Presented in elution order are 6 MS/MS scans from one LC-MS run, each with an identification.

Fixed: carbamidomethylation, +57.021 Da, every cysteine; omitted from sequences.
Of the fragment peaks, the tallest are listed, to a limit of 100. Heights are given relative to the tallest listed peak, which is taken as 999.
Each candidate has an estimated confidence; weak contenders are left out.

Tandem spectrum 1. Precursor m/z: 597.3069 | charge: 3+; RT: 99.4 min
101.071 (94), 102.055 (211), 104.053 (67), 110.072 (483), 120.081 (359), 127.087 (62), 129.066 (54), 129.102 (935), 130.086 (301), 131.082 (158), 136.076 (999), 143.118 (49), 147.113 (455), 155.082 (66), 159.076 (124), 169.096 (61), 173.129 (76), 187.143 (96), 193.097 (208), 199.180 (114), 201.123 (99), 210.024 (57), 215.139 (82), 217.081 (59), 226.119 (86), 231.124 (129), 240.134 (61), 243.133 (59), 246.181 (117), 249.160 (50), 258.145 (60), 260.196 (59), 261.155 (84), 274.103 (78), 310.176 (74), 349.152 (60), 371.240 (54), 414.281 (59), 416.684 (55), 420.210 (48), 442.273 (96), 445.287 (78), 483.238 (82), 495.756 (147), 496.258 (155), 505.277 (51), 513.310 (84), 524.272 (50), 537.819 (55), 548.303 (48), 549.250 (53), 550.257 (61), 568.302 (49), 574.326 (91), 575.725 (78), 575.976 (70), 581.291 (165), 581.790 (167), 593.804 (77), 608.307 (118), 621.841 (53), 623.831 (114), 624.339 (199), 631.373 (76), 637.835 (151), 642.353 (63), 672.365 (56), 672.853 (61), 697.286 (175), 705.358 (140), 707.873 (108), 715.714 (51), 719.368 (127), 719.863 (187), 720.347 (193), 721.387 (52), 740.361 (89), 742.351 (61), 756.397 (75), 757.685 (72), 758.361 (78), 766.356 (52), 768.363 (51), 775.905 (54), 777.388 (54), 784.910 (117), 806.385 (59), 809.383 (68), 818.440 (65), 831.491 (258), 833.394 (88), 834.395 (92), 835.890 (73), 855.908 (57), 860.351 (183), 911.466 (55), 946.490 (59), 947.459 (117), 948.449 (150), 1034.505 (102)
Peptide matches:
1) TRYEM(ox)YVSILKEGGK, probability 90%
PTMs: oxidation on M5; Precursor neutral mass: 1788.899 Da
Fragment matches:
102.055,imm. E
104.053,imm. M
129.102,y1-H2O
130.086,y1-NH3
131.082,y3++
136.076,imm. Y
147.113,y1
261.155,y3
349.152,b5++
550.257,b4
575.976,p-CH4SO+++
631.373,y6
697.286,b5
758.361,y13-NH3++
831.491,y8
860.351,b6

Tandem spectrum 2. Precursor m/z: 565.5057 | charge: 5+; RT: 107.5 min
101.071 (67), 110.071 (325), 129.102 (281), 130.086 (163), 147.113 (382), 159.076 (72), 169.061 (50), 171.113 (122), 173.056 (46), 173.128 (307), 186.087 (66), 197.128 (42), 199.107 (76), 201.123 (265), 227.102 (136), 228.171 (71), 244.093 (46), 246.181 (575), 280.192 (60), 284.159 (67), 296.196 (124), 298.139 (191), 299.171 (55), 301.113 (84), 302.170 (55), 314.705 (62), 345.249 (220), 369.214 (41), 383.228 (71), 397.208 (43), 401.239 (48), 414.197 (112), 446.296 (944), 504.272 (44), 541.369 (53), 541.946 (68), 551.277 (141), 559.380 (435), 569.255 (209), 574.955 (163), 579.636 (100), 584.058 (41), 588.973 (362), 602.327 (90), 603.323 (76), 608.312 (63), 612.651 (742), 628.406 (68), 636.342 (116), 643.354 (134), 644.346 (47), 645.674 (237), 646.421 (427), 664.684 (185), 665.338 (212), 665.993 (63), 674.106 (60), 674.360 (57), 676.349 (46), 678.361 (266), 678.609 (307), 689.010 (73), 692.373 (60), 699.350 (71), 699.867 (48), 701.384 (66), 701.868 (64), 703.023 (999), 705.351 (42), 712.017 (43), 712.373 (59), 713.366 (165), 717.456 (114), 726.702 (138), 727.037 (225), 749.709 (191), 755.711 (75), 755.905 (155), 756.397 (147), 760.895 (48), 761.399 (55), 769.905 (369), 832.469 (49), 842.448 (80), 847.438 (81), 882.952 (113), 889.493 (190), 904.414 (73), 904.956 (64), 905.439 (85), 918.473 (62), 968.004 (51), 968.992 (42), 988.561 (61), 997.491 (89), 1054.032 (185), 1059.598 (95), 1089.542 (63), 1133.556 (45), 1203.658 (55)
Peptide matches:
1) IGQDYKGRVSVPTHPEAVGDASLTVVK, probability 99%
PTMs: none; Precursor neutral mass: 2822.492 Da
Fragment matches:
101.071,imm. Q
110.071,imm. H
129.102,y1-H2O
130.086,y1-NH3
147.113,y1
159.076,internal AS
171.113,b2
173.056,internal GD
173.128,y3++
186.087,internal GQ
197.128,internal VP
199.107,internal PT
201.123,internal SL
227.102,internal PE
228.171,y2-H2O
244.093,internal QD
246.181,y2
280.192,y5++
284.159,internal SVP
298.139,internal PEA
299.171,b3
301.113,internal GQD
302.170,internal SLT
314.705,y6-H2O++
345.249,y3
383.228,internal VSVP
397.208,internal PEAV
401.239,internal SLTV
414.197,b4
446.296,y4
541.369,y5-H2O
559.380,y5
569.255,internal PEAVGD
588.973,b16+++
602.327,b11++
612.651,b17+++
628.406,y6-H2O
643.354,y13++
645.674,b18+++
664.684,b19+++
692.373,b13-H2O++
701.384,b13++
703.023,b20+++
705.351,b6
717.456,y7
726.702,b21+++
727.037,b21+++ isotope
755.711,b22+++
760.895,b14-H2O++
761.399,b14-NH3++
769.905,b14++
832.469,y8
842.448,y24+++
882.952,b16++
889.493,y9
918.473,b8
968.004,b18++
988.561,y10
1054.032,b20++
1059.598,y11
1089.542,b21++
1203.658,b11

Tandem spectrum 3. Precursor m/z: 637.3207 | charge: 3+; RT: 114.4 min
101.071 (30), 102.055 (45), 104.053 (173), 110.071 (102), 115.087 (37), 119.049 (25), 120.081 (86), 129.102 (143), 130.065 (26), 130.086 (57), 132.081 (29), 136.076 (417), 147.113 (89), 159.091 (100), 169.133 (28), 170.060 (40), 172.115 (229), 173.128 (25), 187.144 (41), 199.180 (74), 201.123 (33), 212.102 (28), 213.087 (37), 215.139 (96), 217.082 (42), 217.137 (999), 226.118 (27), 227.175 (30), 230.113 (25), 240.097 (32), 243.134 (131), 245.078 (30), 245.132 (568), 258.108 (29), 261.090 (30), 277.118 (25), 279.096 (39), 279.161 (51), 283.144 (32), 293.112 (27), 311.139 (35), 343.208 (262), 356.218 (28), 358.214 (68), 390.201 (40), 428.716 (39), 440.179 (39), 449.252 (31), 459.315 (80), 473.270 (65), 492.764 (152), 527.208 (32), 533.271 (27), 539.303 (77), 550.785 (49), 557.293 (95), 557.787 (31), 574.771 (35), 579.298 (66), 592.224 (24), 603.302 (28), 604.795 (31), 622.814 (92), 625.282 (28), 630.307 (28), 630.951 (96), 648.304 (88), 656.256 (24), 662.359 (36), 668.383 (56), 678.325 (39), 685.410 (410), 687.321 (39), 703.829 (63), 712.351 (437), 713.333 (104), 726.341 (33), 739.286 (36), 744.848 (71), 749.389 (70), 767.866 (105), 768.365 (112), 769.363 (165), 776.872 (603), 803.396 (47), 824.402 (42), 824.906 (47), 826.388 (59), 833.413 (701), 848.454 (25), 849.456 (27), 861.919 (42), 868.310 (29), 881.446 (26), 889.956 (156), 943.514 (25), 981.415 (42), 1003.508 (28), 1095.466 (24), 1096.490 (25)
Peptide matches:
1) MLIEFYESPDPERRK, probability 99%
PTMs: none; Precursor neutral mass: 1908.940 Da
Fragment matches:
102.055,imm. E
104.053,imm. M
120.081,imm. F
129.102,y1-H2O
130.086,y1-NH3
136.076,imm. Y
147.113,y1
199.180,internal LI-CO
213.087,internal PD
215.139,internal IE-CO
217.082,internal ES
217.137,a2
227.175,internal LI
243.134,internal IE
245.132,b2
277.118,internal EF
283.144,internal FY-CO
293.112,internal YE
311.139,internal FY
343.208,y5++
356.218,internal LIE
358.214,b3
390.201,internal IEF
440.179,internal EFY
449.252,y7++
459.315,y3
492.764,y8++
539.303,internal PERR
630.307,y10-NH3++
668.383,y5-NH3
685.410,y5
712.351,y11++
767.866,y12-H2O++
768.365,y12-NH3++
776.872,y12++
824.402,y13-H2O++
824.906,y13-NH3++
833.413,y13++
881.446,y14-NH3++
889.956,y14++

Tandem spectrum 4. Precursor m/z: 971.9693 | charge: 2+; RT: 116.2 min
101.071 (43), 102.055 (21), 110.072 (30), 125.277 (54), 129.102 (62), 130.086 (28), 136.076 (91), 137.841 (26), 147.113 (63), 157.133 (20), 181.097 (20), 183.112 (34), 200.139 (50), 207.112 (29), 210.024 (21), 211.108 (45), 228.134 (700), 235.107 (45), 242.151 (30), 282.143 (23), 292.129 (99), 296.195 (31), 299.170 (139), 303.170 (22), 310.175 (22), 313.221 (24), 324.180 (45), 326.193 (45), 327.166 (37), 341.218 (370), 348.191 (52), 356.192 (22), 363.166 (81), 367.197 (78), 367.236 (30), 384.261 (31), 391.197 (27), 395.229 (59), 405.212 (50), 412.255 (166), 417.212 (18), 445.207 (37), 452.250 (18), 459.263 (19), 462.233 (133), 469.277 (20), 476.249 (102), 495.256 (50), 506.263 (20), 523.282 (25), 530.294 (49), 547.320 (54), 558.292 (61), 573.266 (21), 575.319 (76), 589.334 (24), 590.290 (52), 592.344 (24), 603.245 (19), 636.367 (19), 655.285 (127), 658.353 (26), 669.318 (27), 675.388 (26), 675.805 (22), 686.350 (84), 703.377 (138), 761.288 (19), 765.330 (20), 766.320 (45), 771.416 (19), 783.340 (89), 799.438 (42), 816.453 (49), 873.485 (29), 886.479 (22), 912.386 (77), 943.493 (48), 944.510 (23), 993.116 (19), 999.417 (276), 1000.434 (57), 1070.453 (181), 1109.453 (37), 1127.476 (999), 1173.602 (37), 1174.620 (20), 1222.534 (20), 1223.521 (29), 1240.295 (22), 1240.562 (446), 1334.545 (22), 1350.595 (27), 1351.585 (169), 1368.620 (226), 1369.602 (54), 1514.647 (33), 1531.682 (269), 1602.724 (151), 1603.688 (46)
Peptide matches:
1) LNIAYQIGASEQCQGYK, probability 99%
PTMs: only the fixed ones; Precursor neutral mass: 1941.924 Da
Fragment matches:
101.071,imm. Q
102.055,imm. E
129.102,y1-H2O
130.086,y1-NH3
136.076,imm. Y
147.113,y1
200.139,a2
207.112,internal AY-CO
211.108,b2-NH3
228.134,b2
235.107,internal AY
242.151,internal QI
292.129,internal YQ
299.170,internal NIA
310.175,y2
313.221,a3
341.218,b3
348.191,internal IAY
363.166,internal AYQ
367.197,y3
384.261,a4
395.229,b4-NH3
405.212,internal YQI
412.255,b4
462.233,internal NIAY
476.249,internal IAYQ
495.256,y4
547.320,a5
558.292,b5-NH3
575.319,b5
655.285,y5
675.805,y12-H2O++
686.350,b6-NH3
703.377,b6
766.320,y6-NH3
783.340,y6
799.438,b7-NH3
816.453,b7
873.485,b8
912.386,y7
944.510,b9
999.417,y8
1070.453,y9
1127.476,y10
1240.562,y11
1351.585,y12-NH3
1368.620,y12
1514.647,y13-NH3
1531.682,y13
1602.724,y14

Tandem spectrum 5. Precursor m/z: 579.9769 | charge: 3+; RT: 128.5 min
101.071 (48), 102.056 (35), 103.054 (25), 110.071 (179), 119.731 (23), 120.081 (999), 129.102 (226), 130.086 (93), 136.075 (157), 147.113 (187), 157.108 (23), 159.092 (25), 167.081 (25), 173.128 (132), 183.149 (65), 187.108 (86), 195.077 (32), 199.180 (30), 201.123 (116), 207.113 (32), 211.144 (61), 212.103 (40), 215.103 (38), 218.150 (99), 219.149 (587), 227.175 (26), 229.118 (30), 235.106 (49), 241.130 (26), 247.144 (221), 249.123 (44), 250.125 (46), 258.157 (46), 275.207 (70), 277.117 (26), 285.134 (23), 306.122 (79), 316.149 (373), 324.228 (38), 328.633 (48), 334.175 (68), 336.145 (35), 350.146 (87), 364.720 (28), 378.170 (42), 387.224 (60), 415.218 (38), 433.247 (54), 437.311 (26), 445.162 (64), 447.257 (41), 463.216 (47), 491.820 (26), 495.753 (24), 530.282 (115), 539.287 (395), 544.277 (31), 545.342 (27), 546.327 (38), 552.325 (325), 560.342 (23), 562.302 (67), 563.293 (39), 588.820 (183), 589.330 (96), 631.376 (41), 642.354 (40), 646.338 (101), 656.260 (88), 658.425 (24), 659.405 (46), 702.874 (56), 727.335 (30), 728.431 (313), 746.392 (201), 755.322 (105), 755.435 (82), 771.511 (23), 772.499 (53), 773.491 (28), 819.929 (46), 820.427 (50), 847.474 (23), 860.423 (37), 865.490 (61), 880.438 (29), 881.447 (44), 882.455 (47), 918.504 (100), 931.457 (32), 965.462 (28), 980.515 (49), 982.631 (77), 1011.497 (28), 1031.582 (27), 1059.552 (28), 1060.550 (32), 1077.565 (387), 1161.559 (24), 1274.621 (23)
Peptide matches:
1) VFSLDVPDHPAATGLAK, probability 99%
PTMs: none; Precursor neutral mass: 1736.909 Da
Fragment matches:
110.071,imm. H
120.081,imm. F
129.102,y1-H2O
130.086,y1-NH3
147.113,y1
187.108,internal DV-CO
201.123,y2-NH3
207.113,internal FS-CO
215.103,internal DV
218.150,y2
219.149,a2
229.118,internal LD
235.106,internal FS
247.144,b2
316.149,internal SLD
334.175,b3
350.146,internal PDH
364.720,y8++
415.218,internal SLDV
433.247,y9++
447.257,b4
463.216,internal FSLD
530.282,y11-H2O++
539.287,y11++
544.277,b5-H2O
560.342,y6
588.820,y12++
631.376,y7
646.338,y13++
702.874,y14++
728.431,y8
746.392,y15++
819.929,y16++
820.427,y16++ isotope
847.474,y9-H2O
865.490,y9
980.515,y10
1059.552,y11-H2O
1060.550,y11-NH3
1077.565,y11
1274.621,y13-NH3

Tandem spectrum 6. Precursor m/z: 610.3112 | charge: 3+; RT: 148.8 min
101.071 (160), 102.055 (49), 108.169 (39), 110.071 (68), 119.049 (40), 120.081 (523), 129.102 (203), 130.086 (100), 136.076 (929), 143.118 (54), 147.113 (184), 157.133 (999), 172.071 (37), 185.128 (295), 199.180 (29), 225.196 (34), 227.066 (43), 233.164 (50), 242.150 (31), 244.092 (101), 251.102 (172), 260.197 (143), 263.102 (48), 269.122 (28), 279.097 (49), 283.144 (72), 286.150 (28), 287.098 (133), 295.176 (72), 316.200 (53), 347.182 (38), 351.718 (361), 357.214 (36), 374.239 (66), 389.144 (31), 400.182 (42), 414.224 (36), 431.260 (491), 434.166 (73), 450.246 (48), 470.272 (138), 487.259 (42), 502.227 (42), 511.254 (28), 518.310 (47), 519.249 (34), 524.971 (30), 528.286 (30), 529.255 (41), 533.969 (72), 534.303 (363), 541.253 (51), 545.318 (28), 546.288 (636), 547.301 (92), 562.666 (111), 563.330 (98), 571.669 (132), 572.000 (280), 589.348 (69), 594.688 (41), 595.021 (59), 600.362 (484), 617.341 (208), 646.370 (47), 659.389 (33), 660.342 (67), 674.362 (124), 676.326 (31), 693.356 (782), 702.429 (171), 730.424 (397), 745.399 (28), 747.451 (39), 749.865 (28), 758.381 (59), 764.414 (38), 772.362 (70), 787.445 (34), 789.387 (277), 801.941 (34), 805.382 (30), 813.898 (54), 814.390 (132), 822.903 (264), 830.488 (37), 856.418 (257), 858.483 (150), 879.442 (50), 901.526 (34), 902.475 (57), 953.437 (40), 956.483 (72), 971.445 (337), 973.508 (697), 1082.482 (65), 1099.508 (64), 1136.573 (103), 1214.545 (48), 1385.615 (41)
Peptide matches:
1) ALERFLQDYFDGNLK, probability 99%
PTMs: none; Precursor neutral mass: 1827.912 Da
Fragment matches:
101.071,imm. Q
102.055,imm. E
120.081,imm. F
129.102,y1-H2O
130.086,y1-NH3
136.076,imm. Y
147.113,y1
157.133,a2
172.071,internal GN
185.128,b2
242.150,internal LQ
244.092,internal QD
251.102,internal DY-CO
260.197,y2
263.102,internal FD
279.097,internal DY
286.150,internal ER
287.098,internal DGN
347.182,y6++
357.214,y3-NH3
374.239,y3
400.182,internal DGNL
431.260,y4
434.166,internal FDGN
470.272,b4
487.259,b8++
541.253,y9-H2O++
545.318,internal RFLQ
546.288,y5
589.348,a5
617.341,b5
676.326,y6-NH3
693.356,y6
702.429,a6
730.424,b6
749.865,y12-NH3++
758.381,y12++
813.898,y13-H2O++
814.390,y13-NH3++
822.903,y13++
830.488,a7
856.418,y7
858.483,b7
879.442,y14++
953.437,y8-H2O
956.483,b8-NH3
971.445,y8
973.508,b8
1082.482,y9-NH3
1099.508,y9
1136.573,b9

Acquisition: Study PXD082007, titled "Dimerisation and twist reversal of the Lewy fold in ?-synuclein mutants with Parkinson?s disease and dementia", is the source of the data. The biological material was derived from Homo sapiens. Sample details: material: brain; extract: sarkosyl-insoluble fraction; clinical group: Parkinson's disease; method: label-free LC-MS/MS, Q Exactive Plus. Protein digestion was performed with trypsin. How were the ions fragmented? By HCD.